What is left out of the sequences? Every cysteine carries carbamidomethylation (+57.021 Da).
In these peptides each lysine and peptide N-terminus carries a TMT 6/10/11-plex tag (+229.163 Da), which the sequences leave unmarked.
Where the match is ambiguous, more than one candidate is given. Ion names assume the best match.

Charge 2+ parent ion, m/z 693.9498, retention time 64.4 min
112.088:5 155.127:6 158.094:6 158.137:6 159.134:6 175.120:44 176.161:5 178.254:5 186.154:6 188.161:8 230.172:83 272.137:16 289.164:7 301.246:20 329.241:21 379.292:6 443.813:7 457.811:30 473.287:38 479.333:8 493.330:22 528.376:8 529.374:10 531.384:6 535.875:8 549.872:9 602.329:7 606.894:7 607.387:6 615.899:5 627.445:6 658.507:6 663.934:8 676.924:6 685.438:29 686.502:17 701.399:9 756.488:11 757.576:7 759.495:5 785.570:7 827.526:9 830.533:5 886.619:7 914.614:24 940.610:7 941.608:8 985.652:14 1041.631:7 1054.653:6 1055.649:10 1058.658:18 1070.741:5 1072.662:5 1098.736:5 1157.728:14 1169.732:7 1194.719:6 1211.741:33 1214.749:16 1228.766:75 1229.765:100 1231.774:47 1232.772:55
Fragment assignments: 175.120 y1 +R | 289.164 y2 +N | 473.287 y4 +AL | 602.329 y5 +E | 701.399 y6 +V | 1058.658 y7 +K | 329.241 b1 +V | 686.502 b2 +K | 785.570 b3 +V | 914.614 b4 +E | 457.811 b4++ | 985.652 b5 +A | 493.330 b5++ | 1098.736 b6 +L | 549.872 b6++ | 606.894 b7++ +N | 158.094 y1-NH3 | 272.137 y2-NH3 | 1041.631 y7-NH3 | 301.246 a1 | 658.507 a2 | 757.576 a3 | 886.619 a4 | 1070.741 a6 | 685.438 p-NH3++ | 112.088 Imm-R-NH3 | 230.172 intact tag
Candidate: VKVEALNR - 99%
Mods: only the fixed ones
Theoretical neutral mass: 1385.8760 Da
Error: +6.5 ppm
Cleavages seen: 7 of 7
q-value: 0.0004
Protein match: Peptide deformylase (def, B8FS81)
Position in protein: 104-111
Organism: Desulfitobacterium hafniense

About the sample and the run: The sample originates from Desulfitobacterium hafniense DCB-2. The sample: strain: DCB-2; material: cells; extract: OFF-Gel peptide fraction; fraction: 12. Protease used: trypsin. Which instrument and fragmentation? Orbitrap Fusion Lumos and HCD.